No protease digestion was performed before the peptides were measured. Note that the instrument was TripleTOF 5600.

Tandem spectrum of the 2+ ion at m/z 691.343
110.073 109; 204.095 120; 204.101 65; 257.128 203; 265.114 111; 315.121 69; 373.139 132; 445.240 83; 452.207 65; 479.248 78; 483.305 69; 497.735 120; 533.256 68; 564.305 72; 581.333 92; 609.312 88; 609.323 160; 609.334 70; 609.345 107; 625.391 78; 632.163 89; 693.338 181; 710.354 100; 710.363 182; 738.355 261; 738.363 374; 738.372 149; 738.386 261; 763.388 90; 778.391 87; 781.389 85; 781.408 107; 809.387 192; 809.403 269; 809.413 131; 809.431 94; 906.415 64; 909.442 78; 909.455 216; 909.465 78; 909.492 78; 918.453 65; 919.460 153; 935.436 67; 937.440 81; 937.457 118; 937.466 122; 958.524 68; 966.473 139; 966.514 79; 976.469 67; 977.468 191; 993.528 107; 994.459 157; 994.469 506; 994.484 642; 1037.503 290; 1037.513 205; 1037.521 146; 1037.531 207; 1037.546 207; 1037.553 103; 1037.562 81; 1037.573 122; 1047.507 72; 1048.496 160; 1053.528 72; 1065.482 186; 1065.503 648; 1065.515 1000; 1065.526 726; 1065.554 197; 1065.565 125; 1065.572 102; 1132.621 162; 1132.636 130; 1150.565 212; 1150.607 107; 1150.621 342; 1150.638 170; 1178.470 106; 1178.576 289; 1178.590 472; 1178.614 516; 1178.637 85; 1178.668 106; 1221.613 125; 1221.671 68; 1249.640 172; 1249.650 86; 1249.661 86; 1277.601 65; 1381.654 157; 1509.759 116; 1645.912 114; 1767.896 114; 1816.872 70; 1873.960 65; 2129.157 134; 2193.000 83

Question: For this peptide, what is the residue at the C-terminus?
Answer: Asparagine, N.

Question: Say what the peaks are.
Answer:
204.095	y_2
445.240	y_5
609.312	b_5
738.355	b_6
809.387	b_7
937.457	b_8
994.469	b_9
497.735	b_9²⁺
1065.515	b_10
533.256	b_10²⁺
1178.590	b_11
1249.640	b_12
919.460	b_8-H2O
976.469	b_9-H2O
1047.507	b_10-H2O
1048.496	b_10-NH3
710.363	a_6
781.389	a_7
909.455	a_8
966.473	a_9
1037.513	a_10
1150.607	a_11
257.128	int(AQG)

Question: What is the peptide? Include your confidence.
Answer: RFASFEAQGALAN
Confidence in the match: good
Also possible: nothing close